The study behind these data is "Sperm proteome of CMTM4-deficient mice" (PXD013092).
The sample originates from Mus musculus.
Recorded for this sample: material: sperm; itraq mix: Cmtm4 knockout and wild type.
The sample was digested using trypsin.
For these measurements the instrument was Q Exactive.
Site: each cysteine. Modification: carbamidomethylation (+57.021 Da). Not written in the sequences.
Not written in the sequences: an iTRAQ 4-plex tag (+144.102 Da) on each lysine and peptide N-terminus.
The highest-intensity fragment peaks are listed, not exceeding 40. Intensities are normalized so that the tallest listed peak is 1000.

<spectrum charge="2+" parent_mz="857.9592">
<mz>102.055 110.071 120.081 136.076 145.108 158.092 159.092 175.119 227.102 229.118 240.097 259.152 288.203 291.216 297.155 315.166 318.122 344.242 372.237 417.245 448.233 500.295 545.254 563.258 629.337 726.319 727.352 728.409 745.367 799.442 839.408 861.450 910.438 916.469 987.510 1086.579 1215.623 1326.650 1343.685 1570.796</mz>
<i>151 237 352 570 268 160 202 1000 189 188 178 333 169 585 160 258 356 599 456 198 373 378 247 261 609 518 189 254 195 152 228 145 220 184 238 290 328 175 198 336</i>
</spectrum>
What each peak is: {"102.055": "imm. E", "145.108": "intact tag", "158.092": "y1-NH3+", "175.119": "y1+", "229.118": "EV internal", "259.152": "b2+", "344.242": "a3+", "372.237": "b3+", "417.245": "y3+", "500.295": "b4+", "629.337": "b5+", "728.409": "b6+", "799.442": "b7+", "916.469": "y7+", "987.510": "y8+", "1086.579": "y9+", "1215.623": "y10+", "1326.650": "y11-NH3+", "1343.685": "y11+"}
Sequences that fit:
1) GGLQEVAEQLELER 99%
Calculated monoisotopic mass: 1713.9019 Da
Precursor mass error: +1.1 ppm
Intensity explained: 51%
Bond coverage: 8 of 13
Measured neutral mass: 1713.904 Da
Stretches of unproven order: G1-G2, E8-E11, L12-E13